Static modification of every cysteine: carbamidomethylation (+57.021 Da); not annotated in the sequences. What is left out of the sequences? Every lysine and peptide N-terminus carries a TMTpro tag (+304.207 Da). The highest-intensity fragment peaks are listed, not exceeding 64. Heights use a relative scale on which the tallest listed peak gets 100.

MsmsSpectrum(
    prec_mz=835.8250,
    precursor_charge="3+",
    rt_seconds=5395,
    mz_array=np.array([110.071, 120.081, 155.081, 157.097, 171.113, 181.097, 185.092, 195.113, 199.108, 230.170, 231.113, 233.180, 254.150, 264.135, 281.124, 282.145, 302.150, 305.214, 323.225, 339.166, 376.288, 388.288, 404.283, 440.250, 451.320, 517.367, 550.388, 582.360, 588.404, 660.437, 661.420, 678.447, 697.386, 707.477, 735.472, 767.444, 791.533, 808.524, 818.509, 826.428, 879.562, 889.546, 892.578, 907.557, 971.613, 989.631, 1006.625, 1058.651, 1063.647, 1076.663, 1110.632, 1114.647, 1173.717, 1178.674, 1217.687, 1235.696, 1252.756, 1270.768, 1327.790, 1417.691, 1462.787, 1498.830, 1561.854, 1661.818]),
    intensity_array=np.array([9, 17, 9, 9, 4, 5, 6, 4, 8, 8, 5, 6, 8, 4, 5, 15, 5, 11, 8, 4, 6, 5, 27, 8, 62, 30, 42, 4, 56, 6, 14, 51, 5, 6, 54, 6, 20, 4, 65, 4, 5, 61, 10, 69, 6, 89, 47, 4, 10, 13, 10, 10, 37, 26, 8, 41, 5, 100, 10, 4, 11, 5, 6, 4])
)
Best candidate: VLAFTAVGDGPPSPTIQVK, near certain, 99%
Modifications: only the fixed ones; Molecular formula: C103[13C]14H191N23[15N]4O32; Precursor mass error: +1.3 ppm; Cleavages seen: 17 of 18
Marked peaks: y1 +K = 451.320; y2 +V = 550.388; y3 +Q = 678.447; y4 +I = 791.533; y5 +T = 892.578; y6 +P = 989.631; y7 +S = 1076.663; y8 +P = 1173.717; y9 +P = 1270.768; y10 +G = 1327.790; b1 +V = 404.283; b2 +L = 517.367; b3 +A = 588.404; b4 +F = 735.472; b6 +TA = 907.557; b7 +V = 1006.625; b8 +G = 1063.647; b9 +D = 1178.674; b10 +G = 1235.696; y3-H2O = 660.437; y3-NH3 = 661.420; y6-H2O = 971.613; y7-H2O = 1058.651; y9-H2O = 1252.756; b5-H2O = 818.509; b6-H2O = 889.546; b10-H2O = 1217.687; b13-H2O = 1498.830; a1 = 376.288; a4 = 707.477; a6 = 879.562; internal-GP = 155.081; internal-VG = 157.097; internal-AV = 171.113; internal-PT-H2O = 181.097; internal-PS = 185.092; internal-PP = 195.113; internal-PT = 199.108; internal-PPS-H2O = 264.135; internal-PPS = 282.145; internal-GPPS = 339.166; internal-PTIQ = 440.250; imm(F) = 120.081; cleaved tag = 305.214

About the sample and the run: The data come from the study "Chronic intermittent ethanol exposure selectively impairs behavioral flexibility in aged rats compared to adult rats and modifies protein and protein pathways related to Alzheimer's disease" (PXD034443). Species of origin: Rattus norvegicus. Digestion protease: trypsin. MS instrument: Q Exactive HF.